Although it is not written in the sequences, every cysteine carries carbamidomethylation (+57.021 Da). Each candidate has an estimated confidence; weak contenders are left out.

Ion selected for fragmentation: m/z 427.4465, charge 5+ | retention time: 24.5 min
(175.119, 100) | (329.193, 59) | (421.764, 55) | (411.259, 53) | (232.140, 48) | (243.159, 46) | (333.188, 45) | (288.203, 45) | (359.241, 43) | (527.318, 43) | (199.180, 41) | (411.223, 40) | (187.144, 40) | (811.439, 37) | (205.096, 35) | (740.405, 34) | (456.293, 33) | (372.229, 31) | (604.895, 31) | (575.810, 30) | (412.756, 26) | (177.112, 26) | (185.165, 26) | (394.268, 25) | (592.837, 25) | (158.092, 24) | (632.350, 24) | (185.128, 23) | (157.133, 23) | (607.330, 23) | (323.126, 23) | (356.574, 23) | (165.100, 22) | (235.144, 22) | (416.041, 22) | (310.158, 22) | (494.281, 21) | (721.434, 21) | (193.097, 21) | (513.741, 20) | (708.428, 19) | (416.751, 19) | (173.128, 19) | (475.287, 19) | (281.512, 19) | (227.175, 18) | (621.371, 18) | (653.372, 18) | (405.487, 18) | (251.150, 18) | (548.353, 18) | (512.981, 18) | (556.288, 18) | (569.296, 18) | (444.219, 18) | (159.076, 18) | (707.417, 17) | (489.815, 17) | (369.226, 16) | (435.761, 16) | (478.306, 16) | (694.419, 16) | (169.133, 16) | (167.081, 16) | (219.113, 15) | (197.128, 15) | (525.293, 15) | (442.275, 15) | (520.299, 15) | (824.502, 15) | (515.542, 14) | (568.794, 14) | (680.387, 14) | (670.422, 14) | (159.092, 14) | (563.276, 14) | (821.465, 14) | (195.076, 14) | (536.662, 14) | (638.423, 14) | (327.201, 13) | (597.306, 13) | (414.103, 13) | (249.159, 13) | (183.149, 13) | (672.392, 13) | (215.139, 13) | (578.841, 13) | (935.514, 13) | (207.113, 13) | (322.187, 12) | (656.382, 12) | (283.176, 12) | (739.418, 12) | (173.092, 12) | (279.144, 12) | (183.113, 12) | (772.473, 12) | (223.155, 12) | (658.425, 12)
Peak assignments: y1 +R 175.119 | y2 +G 232.140 | y3 +P 329.193 | y3²⁺ 165.100 | y8²⁺ 494.281 | y9²⁺ +Y 575.810 | y10²⁺ +L 632.350 | y12²⁺ +TI 739.418 | b6 656.382 | b8²⁺ +TI 435.761 | b12²⁺ 708.428 | y1-NH3 158.092 | y11-NH3²⁺ 680.387 | b2-H2O 183.113 | b7-NH3 740.405 | b11-H2O²⁺ 621.371 | a2 173.128
Match: VTRGKNTILYIRFQNPGR [90%]
Mods: none
Chemical formula: C95H157N31O25
Calculated mass: 2132.1967 Da
Protein: Probable ubiquitin carboxyl-terminal hydrolase FAF (faf, P55824)
Residues: 974-991
Taxon: Drosophila melanogaster

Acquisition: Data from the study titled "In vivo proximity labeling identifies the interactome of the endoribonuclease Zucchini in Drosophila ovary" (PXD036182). This one is from Drosophila melanogaster. Conditions of this sample: material: ovary; genotype: transgenic Zucchini-TurboID; treatment: bait: Zucchini-TurboID; extract: streptavidin-enriched biotinylated peptides. The digest was prepared with trypsin. Acquisition: HCD on Orbitrap Eclipse.